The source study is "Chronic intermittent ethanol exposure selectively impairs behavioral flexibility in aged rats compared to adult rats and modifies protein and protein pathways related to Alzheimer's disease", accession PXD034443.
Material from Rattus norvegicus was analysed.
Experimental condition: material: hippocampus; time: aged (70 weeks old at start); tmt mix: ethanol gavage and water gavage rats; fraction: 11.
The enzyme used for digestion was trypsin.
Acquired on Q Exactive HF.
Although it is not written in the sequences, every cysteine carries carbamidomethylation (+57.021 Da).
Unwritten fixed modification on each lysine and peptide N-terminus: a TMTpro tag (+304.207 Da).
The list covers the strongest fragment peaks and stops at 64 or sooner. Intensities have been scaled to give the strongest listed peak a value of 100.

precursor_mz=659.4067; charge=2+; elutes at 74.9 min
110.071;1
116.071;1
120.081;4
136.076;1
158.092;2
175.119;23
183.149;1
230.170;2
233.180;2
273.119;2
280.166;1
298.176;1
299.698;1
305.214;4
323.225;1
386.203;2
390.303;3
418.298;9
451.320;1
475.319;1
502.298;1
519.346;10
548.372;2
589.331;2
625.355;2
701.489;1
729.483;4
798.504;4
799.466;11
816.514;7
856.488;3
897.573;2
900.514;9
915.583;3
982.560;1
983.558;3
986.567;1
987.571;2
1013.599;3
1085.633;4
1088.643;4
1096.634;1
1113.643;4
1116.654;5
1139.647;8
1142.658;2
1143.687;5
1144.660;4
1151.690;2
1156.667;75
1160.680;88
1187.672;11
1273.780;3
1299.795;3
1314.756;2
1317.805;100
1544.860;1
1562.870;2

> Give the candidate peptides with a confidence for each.
LTPISVLDR (confident)

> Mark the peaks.
y1-NH3 at 158.092, y1 at 175.119, y2-NH3 at 273.119, int(PIS-H2O) at 280.166, int(PIS) at 298.176, intact tag at 305.214, y3-NH3 at 386.203, a1 at 390.303, b1 at 418.298, y4 at 502.298, b2 at 519.346, y5 at 589.331, int(PISVLD) at 625.355, a4 at 701.489, b4 at 729.483, b5-H2O at 798.504, y7 at 799.466, b5 at 816.514, b6-H2O at 897.573, y8 at 900.514, b6 at 915.583, b8 at 1143.687, p at 1317.805

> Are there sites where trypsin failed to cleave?
Missed sites: 0.

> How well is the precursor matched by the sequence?
The calculated m/z comes out at 659.4067, for an error of 0.0 ppm.

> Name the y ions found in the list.
y1, y4, y5, y7 and y8.